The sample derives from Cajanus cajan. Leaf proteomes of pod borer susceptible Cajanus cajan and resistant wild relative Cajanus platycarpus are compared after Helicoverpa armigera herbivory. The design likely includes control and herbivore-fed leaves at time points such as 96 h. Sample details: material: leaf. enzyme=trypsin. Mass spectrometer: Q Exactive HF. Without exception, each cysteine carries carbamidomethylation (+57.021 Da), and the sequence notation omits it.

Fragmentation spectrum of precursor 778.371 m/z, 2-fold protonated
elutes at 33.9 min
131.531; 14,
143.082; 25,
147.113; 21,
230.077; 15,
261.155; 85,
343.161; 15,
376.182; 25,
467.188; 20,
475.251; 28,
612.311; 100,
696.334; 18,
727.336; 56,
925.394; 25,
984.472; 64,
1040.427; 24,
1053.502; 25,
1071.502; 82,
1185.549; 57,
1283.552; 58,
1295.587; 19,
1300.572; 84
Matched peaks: 147.113 -> y1, 261.155 -> y2, 376.182 -> y3, 475.251 -> y4, 612.311 -> y5, 727.336 -> y6, 984.472 -> y9, 1071.502 -> y10, 1185.549 -> y11, 1300.572 -> y12, 143.082 -> b2, 1295.587 -> b13, 1053.502 -> y10-H2O, 1283.552 -> y12-NH3, 230.077 -> internal DN, 343.161 -> internal IDN, 467.188 -> internal DHVD
Best hit: AAIDNSGSIDHVDNK, almost certain
Modifications: none
Chemical formula: C63H102N20O26
Backbone bonds with an ion: 11 of 14
Protein match: Oxysterol-binding protein 8 (KK1_013941, A0A151SUR2)
Organism: Cajanus cajan
Precursor neutral mass: 1554.727 Da
Order not shown by the fragments: G7-I9